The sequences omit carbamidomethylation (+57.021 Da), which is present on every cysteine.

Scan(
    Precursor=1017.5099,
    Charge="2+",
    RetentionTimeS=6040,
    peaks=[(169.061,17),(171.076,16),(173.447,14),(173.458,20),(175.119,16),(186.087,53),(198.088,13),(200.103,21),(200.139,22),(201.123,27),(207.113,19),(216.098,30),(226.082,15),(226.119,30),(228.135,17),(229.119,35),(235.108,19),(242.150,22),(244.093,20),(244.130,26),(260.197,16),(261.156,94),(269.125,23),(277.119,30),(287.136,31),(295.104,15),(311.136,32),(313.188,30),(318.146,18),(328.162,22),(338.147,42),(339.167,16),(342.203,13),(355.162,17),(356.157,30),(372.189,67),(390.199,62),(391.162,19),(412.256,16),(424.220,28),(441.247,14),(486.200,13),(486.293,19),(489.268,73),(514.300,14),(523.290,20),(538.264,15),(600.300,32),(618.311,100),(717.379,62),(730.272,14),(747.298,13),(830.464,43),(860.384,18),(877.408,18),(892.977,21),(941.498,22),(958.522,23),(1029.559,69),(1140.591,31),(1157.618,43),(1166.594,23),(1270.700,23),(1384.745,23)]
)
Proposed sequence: ANTSFENLQAQLVEVENK - 0.99
Modifications: none; Elemental formula: C87H140N24O32; Explained intensity: 77%; Bond coverage: 13 of 17; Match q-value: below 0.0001; Protein match: LemA family protein (lemA, D5RCH2); Order not shown by the fragments: A1-N2, S4-E6, N17-K18
Annotated peaks: 169.061 b2-NH3, 186.087 b2, 198.088 internal NT-H2O, 200.103 internal QA, 200.139 internal NL-CO, 201.123 internal VE-CO, 207.113 internal SF-CO, 216.098 internal NT, 226.082 internal EN-H2O, 228.135 internal NL, 229.119 internal VE, 235.108 internal SF, 242.150 internal LQ, 244.093 internal EN, 244.130 y2-NH3, 261.156 y2, 269.125 b3-H2O, 277.119 internal FE, 287.136 b3, 313.188 internal LQA, 328.162 internal QAQ, 342.203 internal LVE, 356.157 b4-H2O, 372.189 y3-H2O, 390.199 y3, 391.162 internal FEN, 412.256 internal AQLV, 441.247 internal LQAQ, 489.268 y4, 600.300 y5-H2O, 618.311 y5, 717.379 y6, 747.298 b7-NH3, 830.464 y7, 860.384 b8-NH3, 877.408 b8, 941.498 y8-NH3, 958.522 y8, 1029.559 y9, 1140.591 y10-NH3, 1157.618 y10, 1270.700 y11, 1384.745 y12

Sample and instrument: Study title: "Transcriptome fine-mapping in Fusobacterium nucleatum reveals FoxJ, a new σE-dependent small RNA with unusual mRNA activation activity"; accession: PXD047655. The sample under study is from Fusobacterium nucleatum subsp. nucleatum ATCC 23726. Recorded for this sample: strain: ATCC 23726; material: cells; genome: NZ_CP028109.1. Digestion protease: trypsin. Fragment spectra were generated by HCD and measured on Orbitrap Fusion.